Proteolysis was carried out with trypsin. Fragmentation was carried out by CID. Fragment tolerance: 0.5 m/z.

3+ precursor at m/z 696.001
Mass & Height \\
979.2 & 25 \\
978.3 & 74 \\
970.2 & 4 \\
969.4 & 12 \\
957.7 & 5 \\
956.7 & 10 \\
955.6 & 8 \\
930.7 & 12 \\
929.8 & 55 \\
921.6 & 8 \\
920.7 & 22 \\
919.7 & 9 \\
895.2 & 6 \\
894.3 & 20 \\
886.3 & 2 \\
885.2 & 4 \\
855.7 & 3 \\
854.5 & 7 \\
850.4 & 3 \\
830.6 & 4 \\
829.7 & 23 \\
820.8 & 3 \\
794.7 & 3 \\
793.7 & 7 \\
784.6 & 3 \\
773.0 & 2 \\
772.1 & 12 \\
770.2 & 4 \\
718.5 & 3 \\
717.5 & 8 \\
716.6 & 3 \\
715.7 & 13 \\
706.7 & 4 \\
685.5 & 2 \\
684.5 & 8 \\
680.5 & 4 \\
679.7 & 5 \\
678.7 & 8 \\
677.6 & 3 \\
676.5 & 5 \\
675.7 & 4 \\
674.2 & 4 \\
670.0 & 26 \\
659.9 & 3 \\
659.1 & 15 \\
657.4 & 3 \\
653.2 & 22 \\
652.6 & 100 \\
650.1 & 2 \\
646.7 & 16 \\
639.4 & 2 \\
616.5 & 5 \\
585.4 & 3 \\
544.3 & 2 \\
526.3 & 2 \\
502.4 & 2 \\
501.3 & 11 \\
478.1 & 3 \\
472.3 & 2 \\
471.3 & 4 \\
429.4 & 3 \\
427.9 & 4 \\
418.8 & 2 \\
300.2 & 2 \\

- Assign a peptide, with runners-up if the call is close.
  MPAEDIIFTLTHTDNPDR
Certainty: 0.99
Runners-up: none

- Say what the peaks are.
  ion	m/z
y4	501.3
y6	717.5
y7	854.5
y8	955.6
y10(2+)	585.4
y11(2+)	659.1
y12(2+)	715.7
y13(2+)	772.1
y14(2+)	829.7
y15(2+)	894.3
y16(2+)	929.8
y17(2+)	978.3
y17(3+)	652.6
b3	300.2
b4	429.4
b5	544.3
b6	657.4
b17(2+)	956.7
y16-H2O(2+)	920.7
y4+i	502.4
y6+i	718.5

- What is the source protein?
  Listeria/Bacterioides repeat-containing protein (SAMN02745229_03511, A0A1M6DFM6, Butyrivibrio fibrisolvens), residues 979 to 996.

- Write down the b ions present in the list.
  b3, b4, b5, b6 and b17.